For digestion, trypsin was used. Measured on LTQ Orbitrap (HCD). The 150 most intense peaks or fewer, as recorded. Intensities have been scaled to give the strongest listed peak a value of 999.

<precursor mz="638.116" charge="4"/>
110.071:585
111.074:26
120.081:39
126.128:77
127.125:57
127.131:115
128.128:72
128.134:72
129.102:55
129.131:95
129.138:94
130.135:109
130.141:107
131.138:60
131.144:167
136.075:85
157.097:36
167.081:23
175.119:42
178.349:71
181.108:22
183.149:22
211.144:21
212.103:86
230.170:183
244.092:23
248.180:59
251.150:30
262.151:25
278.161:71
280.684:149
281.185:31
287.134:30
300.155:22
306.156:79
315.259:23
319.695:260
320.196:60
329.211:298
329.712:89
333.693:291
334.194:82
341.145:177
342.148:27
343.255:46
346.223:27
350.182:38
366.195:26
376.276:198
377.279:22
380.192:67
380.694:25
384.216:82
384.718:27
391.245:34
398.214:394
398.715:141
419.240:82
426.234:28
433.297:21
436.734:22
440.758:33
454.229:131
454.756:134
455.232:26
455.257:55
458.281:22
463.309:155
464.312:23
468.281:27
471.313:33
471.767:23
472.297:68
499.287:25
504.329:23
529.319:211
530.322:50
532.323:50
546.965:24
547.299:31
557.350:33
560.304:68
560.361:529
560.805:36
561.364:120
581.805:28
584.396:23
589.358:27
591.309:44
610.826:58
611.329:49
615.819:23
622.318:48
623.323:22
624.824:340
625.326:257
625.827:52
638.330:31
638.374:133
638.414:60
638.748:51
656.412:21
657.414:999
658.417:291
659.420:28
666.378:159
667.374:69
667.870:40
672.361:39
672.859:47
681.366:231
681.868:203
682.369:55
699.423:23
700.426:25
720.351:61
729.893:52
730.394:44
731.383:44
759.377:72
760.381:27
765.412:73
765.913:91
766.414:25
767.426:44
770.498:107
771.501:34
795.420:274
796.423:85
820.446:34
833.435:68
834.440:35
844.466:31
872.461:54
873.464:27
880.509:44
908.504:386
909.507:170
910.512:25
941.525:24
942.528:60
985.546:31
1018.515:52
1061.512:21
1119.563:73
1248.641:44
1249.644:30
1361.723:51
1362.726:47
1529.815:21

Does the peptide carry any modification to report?
Yes - a TMT 6/10/11-plex tag on the N-terminus and a TMT 6/10/11-plex tag on K19.

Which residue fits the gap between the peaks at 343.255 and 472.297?
The observed gap, 129.042, agrees with the residue mass of glutamate (E), 129.043.

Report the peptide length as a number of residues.
Length: 19 residues.

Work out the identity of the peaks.
y1 +K(tmt) at 376.276, y2 +S at 463.309, y3 +P at 560.361, y3^2 at 280.684, y4 +P at 657.414, y4^2 at 329.211, y5 +L at 770.498, b1 +(tmt)-L at 343.255, b2 +E at 472.297, b3 +G at 529.319, b4 +H at 666.378, b4^2 at 333.693, b5 +E at 795.420, b5^2 at 398.214, b6 +L at 908.504, b6^2 at 454.756, b8^2 +PN at 560.304, b9 +E at 1248.641, b9^2 at 624.824, b10 +L at 1361.723, b10^2 at 681.366, b11^2 +P at 729.893, b12 +A at 1529.815, b12^2 at 765.412, b9-H2O^2 at 615.819, b10-H2O^2 at 672.361, b10-NH3^2 at 672.859, a1 at 315.259, a5 at 767.426, a6 at 880.509, internal LP-CO at 183.149, internal LP at 211.144, internal PN at 212.103, internal NE at 244.092, internal HL at 251.150, internal PAH at 306.156, internal PNE at 341.145, internal HEL at 380.192, internal LPAH at 419.240, internal ELPN at 454.229, internal PAHLL at 532.323, internal PNELPA at 622.318, imm(H) at 110.071, intact tag at 230.170, reporter at 126.128, reporter at 127.125, reporter at 127.131, reporter at 128.128, reporter at 128.134, reporter at 129.131, reporter at 129.138, reporter at 130.135, reporter at 130.141, reporter at 131.138, reporter at 131.144, imm(H) isotope at 111.074, y3^2 isotope at 281.185, y4^2 isotope at 329.712, b4^2 isotope at 334.194, internal PNE isotope at 342.148, y1 isotope at 377.279, b5^2 isotope at 398.715, internal ELPN isotope at 455.232, b6^2 isotope at 455.257, y2 isotope at 464.312, b3 isotope at 530.322, b8^2 isotope at 560.805, y3 isotope at 561.364, internal PNELPA isotope at 623.323, b9^2 isotope at 625.326, b9^2 2nd isotope at 625.827, y4 isotope at 658.417, y4 2nd isotope at 659.420, b10^2 isotope at 681.868, b10^2 2nd isotope at 682.369, b11^2 isotope at 730.394, b12^2 isotope at 765.913, b12^2 2nd isotope at 766.414, y5 isotope at 771.501, b5 isotope at 796.423, b6 isotope at 909.507, b6 2nd isotope at 910.512, b9 isotope at 1249.644, b10 isotope at 1362.726

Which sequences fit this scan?
(tmt)-LEGHELPNELPAHLLPPSK(tmt)
Certainty: very strong
Also possible: none

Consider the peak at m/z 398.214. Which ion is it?
At m/z 398.214: b5^2, corresponding to the first 5 residues (LEGHE), charge 2+.

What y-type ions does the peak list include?
y1, y2, y3, y4 and y5.

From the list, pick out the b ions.
b1, b2, b3, b4, b5, b6, b8, b9, b10, b11 and b12.